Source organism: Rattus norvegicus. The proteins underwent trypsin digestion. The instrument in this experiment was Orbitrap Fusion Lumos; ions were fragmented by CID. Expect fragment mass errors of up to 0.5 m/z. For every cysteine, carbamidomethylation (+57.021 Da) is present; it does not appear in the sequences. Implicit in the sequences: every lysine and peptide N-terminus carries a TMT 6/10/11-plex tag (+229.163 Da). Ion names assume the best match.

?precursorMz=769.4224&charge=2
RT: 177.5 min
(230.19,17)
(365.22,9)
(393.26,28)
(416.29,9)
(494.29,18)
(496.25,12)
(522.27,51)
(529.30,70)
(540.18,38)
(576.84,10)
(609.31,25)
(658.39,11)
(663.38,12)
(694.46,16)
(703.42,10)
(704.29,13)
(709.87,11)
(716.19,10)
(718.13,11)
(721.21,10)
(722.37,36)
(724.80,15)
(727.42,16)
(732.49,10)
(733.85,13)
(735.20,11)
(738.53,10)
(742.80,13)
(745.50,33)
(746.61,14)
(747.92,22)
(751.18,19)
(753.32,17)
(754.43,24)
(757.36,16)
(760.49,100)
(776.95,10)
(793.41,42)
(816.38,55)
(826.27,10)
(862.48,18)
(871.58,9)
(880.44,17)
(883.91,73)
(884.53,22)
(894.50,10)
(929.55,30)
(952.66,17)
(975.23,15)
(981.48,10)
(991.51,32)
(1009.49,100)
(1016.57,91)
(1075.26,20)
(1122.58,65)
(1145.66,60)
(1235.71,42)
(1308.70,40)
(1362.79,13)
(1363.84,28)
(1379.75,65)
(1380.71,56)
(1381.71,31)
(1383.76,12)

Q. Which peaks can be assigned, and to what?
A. 416.29 -> y3, 529.30 -> y4, 658.39 -> y5, 745.50 -> y6, 816.38 -> y7, 929.55 -> y8, 1016.57 -> y9, 1145.66 -> y10, 393.26 -> b1, 522.27 -> b2, 609.31 -> b3, 722.37 -> b4, 793.41 -> b5, 880.44 -> b6, 1009.49 -> b7, 1122.58 -> b8, 1235.71 -> b9, 1363.84 -> b10, 727.42 -> y6-H2O, 704.29 -> b4-H2O, 862.48 -> b6-H2O, 991.51 -> b7-H2O, 365.22 -> a1, 494.29 -> a2, 694.46 -> a4, 981.48 -> a7, 760.49 -> parent-H2O++, 746.61 -> y6 iso1

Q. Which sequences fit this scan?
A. YESLASELLQR
Estimated probability: 99%